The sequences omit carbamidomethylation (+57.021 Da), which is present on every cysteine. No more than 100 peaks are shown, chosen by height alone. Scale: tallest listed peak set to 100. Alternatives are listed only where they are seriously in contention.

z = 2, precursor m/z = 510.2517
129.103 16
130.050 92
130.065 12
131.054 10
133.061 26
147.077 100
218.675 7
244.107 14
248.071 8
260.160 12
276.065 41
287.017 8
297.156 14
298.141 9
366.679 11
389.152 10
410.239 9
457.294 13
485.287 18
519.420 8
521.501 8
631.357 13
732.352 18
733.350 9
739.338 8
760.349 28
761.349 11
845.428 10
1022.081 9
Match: DCIKGWIQ
Confidence in the match: 98%
Chemical formula: C45H70N12O13S
Calculated monoisotopic mass: 1018.4906 Da
Precursor mass error: -1.7 ppm
Intensity explained: 69%
Organism: Trichoplusia ni
Precursor neutral mass: 1018.489 Da
Stretches of unproven order: D1-C2, K4-W6
Ions assigned: 147.077 -> y1, 130.050 -> y1-17, 276.065 -> b2, 760.349 -> b6, 732.352 -> a6, 485.287 -> IKGW internal, 244.107 -> GW internal, 631.357 -> y5, 260.160 -> y2, 761.349 -> b6 isotope, 131.054 -> y1-17 isotope, 389.152 -> b3, 733.350 -> a6 isotope, 248.071 -> a2

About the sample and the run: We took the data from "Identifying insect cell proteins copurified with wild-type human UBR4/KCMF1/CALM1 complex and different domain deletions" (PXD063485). Sample organism: Trichoplusia ni. Sample conditions: strain: High Five cells; material: purified recombinant human UBR4/KCMF1/CALM1 complex with copurified insect proteins; extract: HisTrap affinity and size-exclusion purification. The sample was digested using Asp-N. Data were collected with HCD fragmentation on Orbitrap Exploris 480.